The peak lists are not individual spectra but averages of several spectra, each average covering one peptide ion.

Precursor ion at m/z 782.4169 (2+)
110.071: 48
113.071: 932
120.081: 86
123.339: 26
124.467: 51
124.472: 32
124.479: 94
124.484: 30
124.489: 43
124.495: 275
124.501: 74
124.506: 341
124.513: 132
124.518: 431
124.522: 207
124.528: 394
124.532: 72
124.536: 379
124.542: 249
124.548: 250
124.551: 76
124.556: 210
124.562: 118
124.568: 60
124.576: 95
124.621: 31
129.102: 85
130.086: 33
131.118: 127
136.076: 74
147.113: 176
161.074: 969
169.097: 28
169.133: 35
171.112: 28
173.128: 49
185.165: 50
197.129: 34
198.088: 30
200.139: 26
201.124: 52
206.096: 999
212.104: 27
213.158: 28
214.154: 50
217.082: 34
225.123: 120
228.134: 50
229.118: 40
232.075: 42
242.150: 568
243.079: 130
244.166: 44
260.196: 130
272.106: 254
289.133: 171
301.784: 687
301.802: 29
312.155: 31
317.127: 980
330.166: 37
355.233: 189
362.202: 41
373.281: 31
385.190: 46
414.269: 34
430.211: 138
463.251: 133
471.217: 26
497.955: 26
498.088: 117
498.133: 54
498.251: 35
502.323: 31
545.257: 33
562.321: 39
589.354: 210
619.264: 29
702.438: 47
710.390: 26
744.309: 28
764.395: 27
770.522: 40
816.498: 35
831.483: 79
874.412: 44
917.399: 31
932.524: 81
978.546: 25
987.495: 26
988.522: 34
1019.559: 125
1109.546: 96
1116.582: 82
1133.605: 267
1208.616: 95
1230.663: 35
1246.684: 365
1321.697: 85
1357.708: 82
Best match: IQLVGDDLF[+0.9840]VTNTK - 90%
Modified residues: deamidation on F9
Intensity explained: 11%
Bonds covered: 6 of 13
Taxon: Escherichia coli
Order not shown by the fragments: I1-Q2, V4-F9, N12-T13
Fragment annotation: y(1) at 147.113 | y(3) at 362.202 | y(4) at 463.251 | y(5) at 562.321 | b(2) at 242.150 | b(3) at 355.233 | y(1)-H2O at 129.102 | y(1)-NH3 at 130.086 | b(2)-NH3 at 225.123 | a(2) at 214.154 | F immonium at 120.081

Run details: The sample analysed here came from Escherichia coli. Precursors were fragmented using HCD.